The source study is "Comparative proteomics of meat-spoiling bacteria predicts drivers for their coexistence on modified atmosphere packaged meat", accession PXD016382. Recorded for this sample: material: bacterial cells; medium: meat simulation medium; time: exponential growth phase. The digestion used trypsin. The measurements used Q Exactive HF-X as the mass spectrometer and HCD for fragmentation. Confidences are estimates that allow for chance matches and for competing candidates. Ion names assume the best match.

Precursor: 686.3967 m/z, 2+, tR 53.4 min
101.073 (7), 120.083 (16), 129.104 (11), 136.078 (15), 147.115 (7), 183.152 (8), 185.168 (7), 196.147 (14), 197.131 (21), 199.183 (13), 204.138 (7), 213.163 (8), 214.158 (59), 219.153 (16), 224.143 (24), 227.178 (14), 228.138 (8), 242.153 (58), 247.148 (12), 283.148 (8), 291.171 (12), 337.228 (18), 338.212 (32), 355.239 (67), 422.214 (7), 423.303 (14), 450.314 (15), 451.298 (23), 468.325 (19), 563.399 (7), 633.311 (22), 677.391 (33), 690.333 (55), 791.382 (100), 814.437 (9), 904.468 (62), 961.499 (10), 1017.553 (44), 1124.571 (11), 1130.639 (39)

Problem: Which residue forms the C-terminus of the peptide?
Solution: It is lysine (K).

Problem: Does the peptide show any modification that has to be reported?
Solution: No, there is none to report.

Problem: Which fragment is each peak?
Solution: 147.115 = y1+ +K, 204.138 = y2+ +G, 291.171 = y3+ +S, 422.214 = y4+ +M, 633.311 = y6+ +PN, 690.333 = y7+ +G, 791.382 = y8+ +T, 904.468 = y9+ +I, 1017.553 = y10+ +L, 1130.639 = y11+ +L, 242.153 = b2+ +QL, 355.239 = b3+ +L, 468.325 = b4+ +L, 129.104 = y1-H2O+, 224.143 = b2-H2O+, 337.228 = b3-H2O+, 338.212 = b3-NH3+, 450.314 = b4-H2O+, 451.298 = b4-NH3+, 563.399 = b5-H2O+, 101.073 = a1+, 214.158 = a2+, 677.391 = parent-H2O++, 199.183 = LL-CO internal, 227.178 = LL internal

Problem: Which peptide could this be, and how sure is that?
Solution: QLLLITGPNMSGK, secure, 99%

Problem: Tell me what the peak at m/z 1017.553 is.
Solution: The signal at m/z 1017.553 corresponds to y10+, namely the last 10 residues (LITGPNMSGK), charge 1+.

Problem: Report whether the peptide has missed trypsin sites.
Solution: Missed sites: 0.